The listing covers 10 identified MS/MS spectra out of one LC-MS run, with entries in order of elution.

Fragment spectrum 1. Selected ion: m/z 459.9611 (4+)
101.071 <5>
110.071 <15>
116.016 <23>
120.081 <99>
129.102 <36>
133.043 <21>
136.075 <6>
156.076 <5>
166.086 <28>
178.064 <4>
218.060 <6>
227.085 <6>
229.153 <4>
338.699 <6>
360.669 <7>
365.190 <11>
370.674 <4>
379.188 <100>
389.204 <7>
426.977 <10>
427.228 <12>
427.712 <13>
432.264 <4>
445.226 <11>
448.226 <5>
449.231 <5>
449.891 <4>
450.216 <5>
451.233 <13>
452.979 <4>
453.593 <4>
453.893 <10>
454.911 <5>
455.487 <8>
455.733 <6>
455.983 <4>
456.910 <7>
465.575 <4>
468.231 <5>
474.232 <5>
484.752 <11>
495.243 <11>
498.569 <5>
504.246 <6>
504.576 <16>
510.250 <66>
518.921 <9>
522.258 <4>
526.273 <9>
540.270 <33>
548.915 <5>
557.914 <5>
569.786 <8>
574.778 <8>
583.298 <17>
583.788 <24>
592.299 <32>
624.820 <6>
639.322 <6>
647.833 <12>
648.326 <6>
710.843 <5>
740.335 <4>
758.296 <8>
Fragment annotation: y1 (166.086); y6 (758.296); b6 2+ (379.188); b7 2+ (427.712); b9 2+ (540.270); b10 2+ (583.788); b11 2+ (647.833); b12 3+ (451.233); b13 3+ (504.576); b14 3+ (557.914); b6-NH3 (740.335); b6-NH3 2+ (370.674); b10-H2O 2+ (574.778); b11-NH3 2+ (639.322); int. GC[Carbamidomethyl] (218.060); Q immonium (101.071); F immonium (120.081); C(cam) immonium (133.043)
Interpretation: RDRSQNPPQSKGC[Carbamidomethyl]C[Carbamidomethyl]F (confident)

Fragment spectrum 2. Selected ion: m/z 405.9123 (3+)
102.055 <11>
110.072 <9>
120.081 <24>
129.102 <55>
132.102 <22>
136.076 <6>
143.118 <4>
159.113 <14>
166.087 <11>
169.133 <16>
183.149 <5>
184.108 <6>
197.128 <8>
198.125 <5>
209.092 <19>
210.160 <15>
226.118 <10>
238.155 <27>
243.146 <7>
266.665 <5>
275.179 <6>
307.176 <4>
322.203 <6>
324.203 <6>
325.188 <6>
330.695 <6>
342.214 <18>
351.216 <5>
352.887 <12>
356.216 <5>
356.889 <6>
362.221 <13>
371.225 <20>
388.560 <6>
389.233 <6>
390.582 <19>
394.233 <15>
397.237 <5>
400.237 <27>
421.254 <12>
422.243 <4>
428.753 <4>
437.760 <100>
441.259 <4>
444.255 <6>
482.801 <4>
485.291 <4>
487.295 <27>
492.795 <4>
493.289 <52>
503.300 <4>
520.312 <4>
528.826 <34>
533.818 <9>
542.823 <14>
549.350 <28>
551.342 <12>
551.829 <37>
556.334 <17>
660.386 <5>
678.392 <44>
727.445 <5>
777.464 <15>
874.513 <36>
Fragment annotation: y1 (166.087); y3 (421.254); y4 (549.350); y4 2+ (275.179); y5 (678.392); y6 (777.464); y6 2+ (389.233); y7 (874.513); y7 2+ (437.760); y8 2+ (487.295); y9 2+ (551.342); b2 (243.146); b3 (342.214); y4-NH3 2+ (266.665); y5-H2O (660.386); y5-H2O 2+ (330.695); y7-H2O 2+ (428.753); b2-NH3 (226.118); b3-H2O (324.203); b3-NH3 (325.188); b4-NH3 (422.243); prec-NH3 3+ (400.237); int. VP-CO (169.133); int. VP (197.128); E immonium (102.055); F immonium (120.081)
Interpretation: NKVPVEKRVF (confident)

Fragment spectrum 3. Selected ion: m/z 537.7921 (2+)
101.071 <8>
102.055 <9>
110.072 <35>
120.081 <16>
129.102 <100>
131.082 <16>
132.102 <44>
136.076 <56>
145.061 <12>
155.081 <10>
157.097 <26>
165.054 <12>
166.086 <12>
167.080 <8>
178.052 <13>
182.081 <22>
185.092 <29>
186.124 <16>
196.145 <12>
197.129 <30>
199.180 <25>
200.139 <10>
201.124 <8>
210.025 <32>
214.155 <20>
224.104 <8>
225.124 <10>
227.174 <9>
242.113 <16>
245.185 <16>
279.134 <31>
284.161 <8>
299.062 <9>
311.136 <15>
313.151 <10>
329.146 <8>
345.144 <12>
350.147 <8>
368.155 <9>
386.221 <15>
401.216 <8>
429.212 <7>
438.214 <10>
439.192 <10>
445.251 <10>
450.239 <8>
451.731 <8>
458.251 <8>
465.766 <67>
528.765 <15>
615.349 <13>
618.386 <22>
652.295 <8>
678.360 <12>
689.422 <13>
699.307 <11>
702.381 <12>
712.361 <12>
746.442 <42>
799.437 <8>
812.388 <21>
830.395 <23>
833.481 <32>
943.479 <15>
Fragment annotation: y1 (132.102); y2 (245.185); y6 (618.386); y7 (689.422); y8 (746.442); y9 (833.481); y10 2+ (465.766); b2 (145.061); b3 (242.113); b4 (329.146); b10 (830.395); b11 (943.479); y2-H2O (227.174); b3-H2O (224.104); b4-H2O (311.136); b5-H2O (368.155); b6-H2O (439.192); b8-NH3 2+ (313.151); b10-H2O (812.388)
Interpretation: SGPSGAGKSTLL (confident)

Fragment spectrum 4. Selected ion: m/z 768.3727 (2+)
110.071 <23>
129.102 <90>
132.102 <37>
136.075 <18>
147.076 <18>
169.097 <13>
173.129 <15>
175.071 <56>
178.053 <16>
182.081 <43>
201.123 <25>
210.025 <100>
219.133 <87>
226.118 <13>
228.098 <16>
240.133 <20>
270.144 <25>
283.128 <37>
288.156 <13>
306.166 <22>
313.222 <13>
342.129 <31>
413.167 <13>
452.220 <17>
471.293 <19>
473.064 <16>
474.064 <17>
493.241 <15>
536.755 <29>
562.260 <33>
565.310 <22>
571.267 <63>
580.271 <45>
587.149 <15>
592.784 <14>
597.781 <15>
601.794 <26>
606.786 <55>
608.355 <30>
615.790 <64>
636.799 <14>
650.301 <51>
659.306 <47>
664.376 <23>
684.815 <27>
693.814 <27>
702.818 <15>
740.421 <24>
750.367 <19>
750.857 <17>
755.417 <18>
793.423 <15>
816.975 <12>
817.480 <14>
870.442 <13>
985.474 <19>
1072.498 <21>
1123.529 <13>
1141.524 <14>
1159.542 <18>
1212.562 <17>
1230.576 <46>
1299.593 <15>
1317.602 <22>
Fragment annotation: y1 (132.102); y2 (219.133); y3 (306.166); b3 (313.222); b5 (471.293); b6 (608.355); b7 (755.417); b8 (870.442); b9 (985.474); b9 2+ (493.241); b10 (1072.498); b10 2+ (536.755); b11 (1159.542); b11 2+ (580.271); b12 (1230.576); b12 2+ (615.790); b13 (1317.602); b13 2+ (659.306); b14 2+ (702.818); y2-H2O (201.123); y3-H2O (288.156); b11-H2O (1141.524); b11-H2O 2+ (571.267); b12-H2O (1212.562); b12-H2O 2+ (606.786); b13-H2O (1299.593); b13-H2O 2+ (650.301); b14-H2O 2+ (693.814); int. SS-CO (147.076); int. SS (175.071); H immonium (110.071)
Interpretation: KAISAHFDDSSASSL (confident)
Probably mixed in: SVHQLVENTDETY [z=2] - y1 (182.081); y2 (283.128); b5 (565.310); b6 (664.376); b7 (793.423); b10 (1123.529)

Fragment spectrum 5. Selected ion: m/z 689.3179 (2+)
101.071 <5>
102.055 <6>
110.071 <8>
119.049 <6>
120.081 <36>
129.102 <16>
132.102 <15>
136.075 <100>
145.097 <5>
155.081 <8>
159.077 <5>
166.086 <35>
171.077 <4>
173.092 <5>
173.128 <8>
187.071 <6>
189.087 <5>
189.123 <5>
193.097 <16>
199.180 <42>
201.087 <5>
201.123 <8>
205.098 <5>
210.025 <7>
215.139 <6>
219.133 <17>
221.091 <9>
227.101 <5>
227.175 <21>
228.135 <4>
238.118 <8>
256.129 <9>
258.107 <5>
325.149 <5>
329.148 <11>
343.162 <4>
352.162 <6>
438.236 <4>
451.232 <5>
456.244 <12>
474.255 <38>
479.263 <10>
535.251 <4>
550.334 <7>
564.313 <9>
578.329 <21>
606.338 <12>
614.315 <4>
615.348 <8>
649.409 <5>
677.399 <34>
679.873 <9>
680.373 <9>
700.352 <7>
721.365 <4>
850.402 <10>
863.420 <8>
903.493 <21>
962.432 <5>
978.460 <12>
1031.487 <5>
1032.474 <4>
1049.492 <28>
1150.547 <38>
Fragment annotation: y1 (166.086); y2 (329.148); b2 (187.071); b8 (863.420); b10 (1049.492); b10-H2O (1031.487); b10-NH3 (1032.474); a2 (159.077); int. AEG (258.107); E immonium (102.055); F immonium (120.081); Y immonium (136.075)
Interpretation: ADYNKSLAEGYF (fairly confident)

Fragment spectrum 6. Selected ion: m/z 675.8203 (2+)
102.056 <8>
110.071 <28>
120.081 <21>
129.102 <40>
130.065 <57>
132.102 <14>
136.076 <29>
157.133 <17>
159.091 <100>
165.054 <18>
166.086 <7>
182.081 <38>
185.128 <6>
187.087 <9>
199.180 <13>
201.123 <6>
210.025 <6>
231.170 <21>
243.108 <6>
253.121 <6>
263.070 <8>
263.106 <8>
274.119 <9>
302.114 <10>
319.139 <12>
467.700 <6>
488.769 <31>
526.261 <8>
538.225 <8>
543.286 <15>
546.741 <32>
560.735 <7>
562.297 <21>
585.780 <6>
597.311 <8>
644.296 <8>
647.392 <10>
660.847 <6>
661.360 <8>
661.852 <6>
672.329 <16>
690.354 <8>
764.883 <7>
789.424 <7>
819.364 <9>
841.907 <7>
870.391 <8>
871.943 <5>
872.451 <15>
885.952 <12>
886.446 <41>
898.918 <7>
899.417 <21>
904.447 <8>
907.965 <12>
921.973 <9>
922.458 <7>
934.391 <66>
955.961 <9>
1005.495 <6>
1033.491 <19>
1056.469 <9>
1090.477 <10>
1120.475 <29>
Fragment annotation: y1 (132.102); y2 (231.170); b5 (543.286); b6 (672.329); b7 (819.364); b8 (934.391); b8 2+ (467.700); b9 (1120.475); b9 2+ (560.735); b5-NH3 (526.261); b8-CH4SO (870.391); b9-CH4SO (1056.469); E immonium (102.056); W immonium (159.091)
Interpretation: KSNNVEM[Oxidation]DWVL (confident)

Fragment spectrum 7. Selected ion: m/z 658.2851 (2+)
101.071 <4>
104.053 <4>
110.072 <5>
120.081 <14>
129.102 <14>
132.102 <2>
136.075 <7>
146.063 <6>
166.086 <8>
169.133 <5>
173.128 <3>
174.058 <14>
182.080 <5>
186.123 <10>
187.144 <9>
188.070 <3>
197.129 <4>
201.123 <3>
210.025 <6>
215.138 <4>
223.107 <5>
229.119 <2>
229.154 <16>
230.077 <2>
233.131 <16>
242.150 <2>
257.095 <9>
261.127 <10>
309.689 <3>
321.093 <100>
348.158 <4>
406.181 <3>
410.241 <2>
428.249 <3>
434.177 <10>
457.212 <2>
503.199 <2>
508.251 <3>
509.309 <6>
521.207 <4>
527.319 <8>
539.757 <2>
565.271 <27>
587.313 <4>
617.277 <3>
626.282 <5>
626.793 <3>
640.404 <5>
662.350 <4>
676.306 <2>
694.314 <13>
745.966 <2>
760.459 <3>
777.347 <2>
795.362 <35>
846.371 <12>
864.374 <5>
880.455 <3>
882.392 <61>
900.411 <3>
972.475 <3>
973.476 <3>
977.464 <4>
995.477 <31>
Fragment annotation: y1 (166.086); y2 (223.107); y4 (508.251); y5 (565.271); y6 (694.314); y7 (795.362); y8 (882.392); y9 (995.477); b1 (174.058); b2 (321.093); b3 (434.177); b4 (521.207); y6-H2O (676.306); y7-H2O (777.347); y9-H2O (977.464); b2-CH4SO (257.095); b4-CH4SO (457.212); b4-H2O (503.199); a1 (146.063); a3 (406.181); prec-CH4SO 2+ (626.282); int. LS-CO (173.128); int. LS (201.123); int. M[Oxidation]L-CO (233.131); int. M[Oxidation]L (261.127); int. M[Oxidation]LS (348.158); M immonium (104.053); F immonium (120.081)
Interpretation: [Acetyl]-MM[Oxidation]LSTEGREGF (confident)

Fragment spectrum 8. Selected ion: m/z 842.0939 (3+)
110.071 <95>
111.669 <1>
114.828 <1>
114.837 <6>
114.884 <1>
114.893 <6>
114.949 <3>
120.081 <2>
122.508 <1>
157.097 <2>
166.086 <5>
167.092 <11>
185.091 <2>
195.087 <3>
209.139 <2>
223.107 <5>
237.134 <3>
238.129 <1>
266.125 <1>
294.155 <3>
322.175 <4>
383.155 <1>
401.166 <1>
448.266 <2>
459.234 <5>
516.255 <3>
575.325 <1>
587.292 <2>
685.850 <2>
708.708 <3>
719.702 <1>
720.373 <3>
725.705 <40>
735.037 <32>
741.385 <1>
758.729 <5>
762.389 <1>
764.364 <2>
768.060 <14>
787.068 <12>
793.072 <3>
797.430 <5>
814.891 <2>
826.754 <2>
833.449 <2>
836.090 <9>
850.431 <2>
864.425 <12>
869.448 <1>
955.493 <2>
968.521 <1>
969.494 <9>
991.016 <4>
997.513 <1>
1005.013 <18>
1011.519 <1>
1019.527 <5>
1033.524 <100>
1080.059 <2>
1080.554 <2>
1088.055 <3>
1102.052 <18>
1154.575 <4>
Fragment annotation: y1 (166.086); y2 (223.107); y3 (322.175); y4 (459.234); y5 (516.255); y6 (587.292); y8 (797.430); y13 2+ (685.850); b2 (185.091); b4 (401.166); b7 (741.385); b8 (869.448); b9 (968.521); b11 (1154.575); b14 2+ (764.364); b15 2+ (814.891); b16 2+ (864.425); b18 2+ (969.494); b19 2+ (1005.013); b20 2+ (1033.524); b21 2+ (1102.052); b4-H2O (383.155); a2 (157.097); prec-H2O 3+ (836.090); int. GH-CO (167.092); int. GH (195.087); int. HV-CO (209.139); int. HV (237.134); int. AGH (266.125); int. GHV (294.155); int. PLAGHV (575.325); H immonium (110.071); F immonium (120.081)
Interpretation: [Acetyl]-AATDIARQVGEGC[Carbamidomethyl]RTVPLAGHVGF (confident)

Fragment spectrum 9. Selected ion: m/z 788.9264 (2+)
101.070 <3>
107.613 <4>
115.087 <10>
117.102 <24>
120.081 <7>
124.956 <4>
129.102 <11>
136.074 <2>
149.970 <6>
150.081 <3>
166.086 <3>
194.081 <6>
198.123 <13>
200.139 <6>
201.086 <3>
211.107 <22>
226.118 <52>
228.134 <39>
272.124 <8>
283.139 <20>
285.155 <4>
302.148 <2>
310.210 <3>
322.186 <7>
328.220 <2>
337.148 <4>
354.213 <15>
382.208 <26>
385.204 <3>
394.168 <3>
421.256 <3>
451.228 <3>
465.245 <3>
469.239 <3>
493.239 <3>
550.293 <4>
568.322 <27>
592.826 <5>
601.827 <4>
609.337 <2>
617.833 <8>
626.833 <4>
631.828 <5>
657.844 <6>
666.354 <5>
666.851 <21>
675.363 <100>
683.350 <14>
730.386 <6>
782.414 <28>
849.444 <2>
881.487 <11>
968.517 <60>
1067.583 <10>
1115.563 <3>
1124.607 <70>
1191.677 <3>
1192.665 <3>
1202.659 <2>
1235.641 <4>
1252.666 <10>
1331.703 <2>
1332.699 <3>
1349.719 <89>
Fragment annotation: y1 (166.086); y2 (322.186); y3 (421.256); y4 (568.322); y5 (683.350); y6 (782.414); y7 (881.487); y8 (968.517); y9 (1067.583); y10 (1124.607); y11 (1252.666); y11 2+ (626.833); y12 (1349.719); y12 2+ (675.363); b2 (228.134); b6 (609.337); y11-NH3 (1235.641); y11-H2O 2+ (617.833); y12-H2O (1331.703); y12-NH3 (1332.699); y12-H2O 2+ (666.354); y12-NH3 2+ (666.851); y13-H2O 2+ (730.386); b2-NH3 (211.107); b5-NH3 (493.239); a2 (200.139); int. QP-CO (198.123); int. QP (226.118); int. PQG (283.139); int. QGV (285.155); int. PQGV (382.208); int. PQGVS (469.239); Q immonium (101.070); F immonium (120.081)
Interpretation: VQPQGVSVVDFVRF (confident)

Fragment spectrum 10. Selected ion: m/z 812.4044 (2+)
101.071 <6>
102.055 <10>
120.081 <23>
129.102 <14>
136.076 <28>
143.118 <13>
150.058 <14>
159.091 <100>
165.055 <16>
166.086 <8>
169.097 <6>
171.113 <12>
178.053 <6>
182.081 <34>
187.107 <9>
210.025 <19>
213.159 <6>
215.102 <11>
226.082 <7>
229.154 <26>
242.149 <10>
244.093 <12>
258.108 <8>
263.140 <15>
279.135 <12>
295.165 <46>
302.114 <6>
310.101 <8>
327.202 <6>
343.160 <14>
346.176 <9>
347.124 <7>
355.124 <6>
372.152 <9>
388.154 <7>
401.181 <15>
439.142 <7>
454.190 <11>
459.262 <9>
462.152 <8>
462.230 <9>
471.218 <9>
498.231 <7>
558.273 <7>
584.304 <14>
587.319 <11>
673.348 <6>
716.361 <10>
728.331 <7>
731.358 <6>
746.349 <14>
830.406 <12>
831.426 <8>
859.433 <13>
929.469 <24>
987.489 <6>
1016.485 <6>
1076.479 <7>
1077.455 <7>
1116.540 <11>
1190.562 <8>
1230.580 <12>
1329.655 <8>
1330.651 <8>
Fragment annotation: y1 (182.081); y2 (295.165); b2 (215.102); b3 (401.181); b4 (498.231); b6 (746.349); b7 (859.433); b8 (987.489); b9 (1116.540); b10 (1230.580); b11 (1329.655); b6-H2O (728.331); a2 (187.107); int. VL (213.159); int. EN-H2O (226.082); int. LQ (242.149); int. EN (244.093); int. QE (258.108); int. DW (302.114); int. NVL (327.202); int. ENV (343.160); int. PTF (346.176); int. QEN (372.152); int. PTFL (459.262); int. QENV (471.218); int. PTFLQ (587.319); int. PTFLQE (716.361); Q immonium (101.071); E immonium (102.055); F immonium (120.081); Y immonium (136.076); W immonium (159.091); b11 13C (1330.651)
Interpretation: VDWPTFLQENVLY (confident)

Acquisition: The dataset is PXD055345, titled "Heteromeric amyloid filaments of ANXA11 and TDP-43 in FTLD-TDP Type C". The sample comes from Homo sapiens. Sarkosyl-insoluble filaments, HFIP disassembly, urea, reduction/alkylation, chymotrypsin digestion, STAGE-tip fractionation (5-60% MeCN), nanoLC C18, Q Exactive Plus, DDA top15. Sample conditions: material: prefrontal cortex, sarkosyl-insoluble filament extract; clinical group: FTLD-TDP type C; extract: sarkosyl-insoluble, chymotrypsin digest; fraction: 2. Enzyme used for proteolysis: chymotrypsin. The instrument in this experiment was Q Exactive Plus; ions were fragmented by HCD.